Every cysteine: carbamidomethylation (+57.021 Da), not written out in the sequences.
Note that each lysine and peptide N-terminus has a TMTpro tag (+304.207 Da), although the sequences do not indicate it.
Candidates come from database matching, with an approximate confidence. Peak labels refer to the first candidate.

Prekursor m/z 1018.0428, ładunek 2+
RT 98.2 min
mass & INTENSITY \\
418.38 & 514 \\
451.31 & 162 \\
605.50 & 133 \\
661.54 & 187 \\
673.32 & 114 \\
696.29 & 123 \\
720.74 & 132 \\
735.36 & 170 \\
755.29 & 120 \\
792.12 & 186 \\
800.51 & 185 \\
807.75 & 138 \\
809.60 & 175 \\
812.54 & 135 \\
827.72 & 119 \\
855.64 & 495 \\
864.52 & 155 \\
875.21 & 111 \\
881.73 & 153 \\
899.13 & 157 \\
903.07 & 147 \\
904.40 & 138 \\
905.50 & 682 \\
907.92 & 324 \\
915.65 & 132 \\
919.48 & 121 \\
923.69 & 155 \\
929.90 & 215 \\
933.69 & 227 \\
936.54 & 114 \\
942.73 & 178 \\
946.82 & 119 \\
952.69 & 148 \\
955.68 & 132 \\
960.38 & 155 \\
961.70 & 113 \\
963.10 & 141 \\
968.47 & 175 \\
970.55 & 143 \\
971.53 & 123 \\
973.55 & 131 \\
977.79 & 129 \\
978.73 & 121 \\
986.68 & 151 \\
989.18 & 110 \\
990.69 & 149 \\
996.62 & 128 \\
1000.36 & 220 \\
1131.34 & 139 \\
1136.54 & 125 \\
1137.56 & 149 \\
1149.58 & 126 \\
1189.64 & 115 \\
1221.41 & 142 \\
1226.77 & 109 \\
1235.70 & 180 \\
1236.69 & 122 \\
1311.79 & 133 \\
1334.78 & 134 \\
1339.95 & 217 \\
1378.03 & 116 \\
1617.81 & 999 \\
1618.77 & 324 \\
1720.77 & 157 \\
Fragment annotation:
- b1, 418.38
- y7, 696.29
- b5, 800.51
- y8, 809.60
- b6, 915.65
- b9, 1226.77
- y12, 1235.70
- y12 13C, 1236.69
- y13, 1334.78
- b10, 1339.95
- y16, 1617.81
- y16 13C, 1618.77
Peptide matches:
1. IPADVDPLTITSSLSSD: 80%
2. another sequence or form: 20%
Precursor neutral mass: 2034.071 Da

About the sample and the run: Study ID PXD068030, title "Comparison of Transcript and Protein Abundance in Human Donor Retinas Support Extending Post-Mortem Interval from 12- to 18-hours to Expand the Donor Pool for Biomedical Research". The sample was taken from Homo sapiens. Sample conditions: material: retina (macular punch inferior to fovea); mixed in multiplex: post-mortem interval 12 h and 18 h, 7 donors; fraction: high pH fraction 23% acetonitrile. enzyme=trypsin. The peptide ions were fragmented by CID; the mass spectrometer was Orbitrap Eclipse. Expect fragment mass errors of up to 0.5 m/z.